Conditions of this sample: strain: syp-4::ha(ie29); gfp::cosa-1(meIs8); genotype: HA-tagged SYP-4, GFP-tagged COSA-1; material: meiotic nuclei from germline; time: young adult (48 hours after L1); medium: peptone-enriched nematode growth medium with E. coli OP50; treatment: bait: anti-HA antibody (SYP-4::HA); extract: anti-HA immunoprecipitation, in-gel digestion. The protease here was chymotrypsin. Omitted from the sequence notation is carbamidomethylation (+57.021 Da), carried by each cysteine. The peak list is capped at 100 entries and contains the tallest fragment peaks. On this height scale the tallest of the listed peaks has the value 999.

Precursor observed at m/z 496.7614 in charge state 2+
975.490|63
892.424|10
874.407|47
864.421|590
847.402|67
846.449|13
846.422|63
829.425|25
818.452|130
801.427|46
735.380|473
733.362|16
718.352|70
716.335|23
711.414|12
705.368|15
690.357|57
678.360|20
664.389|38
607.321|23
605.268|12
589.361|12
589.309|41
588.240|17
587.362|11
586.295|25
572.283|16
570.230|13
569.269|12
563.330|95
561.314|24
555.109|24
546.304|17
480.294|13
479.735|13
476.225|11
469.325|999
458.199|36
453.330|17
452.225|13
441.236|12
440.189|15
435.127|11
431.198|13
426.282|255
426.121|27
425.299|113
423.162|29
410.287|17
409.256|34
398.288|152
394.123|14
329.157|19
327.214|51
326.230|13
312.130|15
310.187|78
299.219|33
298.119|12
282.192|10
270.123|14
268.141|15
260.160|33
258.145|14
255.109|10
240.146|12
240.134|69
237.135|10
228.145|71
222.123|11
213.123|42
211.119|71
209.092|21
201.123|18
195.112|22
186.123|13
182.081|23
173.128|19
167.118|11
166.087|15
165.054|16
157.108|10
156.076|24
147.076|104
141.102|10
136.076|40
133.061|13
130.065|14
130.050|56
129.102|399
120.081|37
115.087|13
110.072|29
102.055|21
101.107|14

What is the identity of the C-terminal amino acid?
Glutamine [Q].

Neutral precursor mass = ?
991.508 Da = 2 × (m/z − 1.00728).

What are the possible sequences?
KEGDRFLQ
ID confidence: near certain, 99%

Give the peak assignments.
| m/z | ion |
|---|---|
| 101.107 | a1 |
| 102.055 | E immonium |
| 120.081 | F immonium |
| 130.050 | y1-17 |
| 147.076 | y1 |
| 240.134 | b2-18 |
| 258.145 | b2 |
| 260.160 | y2 |
| 329.157 | GDR internal |
| 458.199 | EGDR internal |
| 476.225 | GDRF internal |
| 546.304 | y4-17 |
| 563.330 | y4 |
| 569.269 | b5-17 |
| 586.295 | b5 |
| 678.360 | y5 |
| 705.368 | a6 |
| 716.335 | b6-17 |
| 718.352 | y6-17 |
| 733.362 | b6 |
| 735.380 | y6 |
| 818.452 | a7 |
| 829.425 | b7-17 |
| 846.449 | b7 |
| 847.402 | y7-17 |
| 864.421 | y7 |

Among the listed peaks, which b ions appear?
b2, b5, b6 and b7.

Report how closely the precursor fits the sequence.
Theoretical m/z = 496.7616, thus error = -0.4 ppm.